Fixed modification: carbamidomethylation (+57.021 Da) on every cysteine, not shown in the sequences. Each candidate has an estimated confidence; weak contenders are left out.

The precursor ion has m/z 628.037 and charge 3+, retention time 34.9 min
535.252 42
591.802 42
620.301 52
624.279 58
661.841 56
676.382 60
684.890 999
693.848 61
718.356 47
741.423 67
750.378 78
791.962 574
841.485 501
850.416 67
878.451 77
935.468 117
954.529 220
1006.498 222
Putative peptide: SLVTLPSTIGNLQNLRR, probability 0.90
PTMs: none
Chemical formula: C81H144N26O25
Calculated monoisotopic mass: 1881.0796 Da
Matched intensity: 66%
Bond coverage: 4 of 16
Ion assignments: 676.38: y12-NH3²⁺, 684.89: y12²⁺, 741.42: y13²⁺, 791.96: y14²⁺, 841.49: y15²⁺

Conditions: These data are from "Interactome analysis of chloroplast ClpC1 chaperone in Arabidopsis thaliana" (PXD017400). In terms of species, the sample is from Arabidopsis thaliana. Experimental condition: material: rosette leaf, StrepTactin affinity eluate. Digestion enzyme: trypsin. Measurements were performed with Q Exactive as the instrument.